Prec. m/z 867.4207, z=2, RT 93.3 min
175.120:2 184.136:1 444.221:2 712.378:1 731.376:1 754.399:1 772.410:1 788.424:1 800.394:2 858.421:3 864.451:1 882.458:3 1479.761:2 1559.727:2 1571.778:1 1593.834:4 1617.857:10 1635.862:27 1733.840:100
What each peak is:
  175.12 y1
  444.22 b4
  731.38 b14-H3PO4++
  754.40 y7-H3PO4
  858.42 precursor-H2O++
  864.45 b8-H2O
  882.46 b8
  1559.73 b14
  1733.84 precursor
Candidate sequences:
1. SAERPILDRPT[+79.9663]GADR [0.40]
2. S[+79.9663]AERPILDRPTGADR [0.20]
Measured neutral mass: 1732.827 Da

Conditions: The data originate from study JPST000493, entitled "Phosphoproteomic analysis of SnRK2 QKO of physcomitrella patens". Sample details: organism: Physcomitrella patens. The protease used was trypsin. Instrument for these spectra: TripleTOF 5600.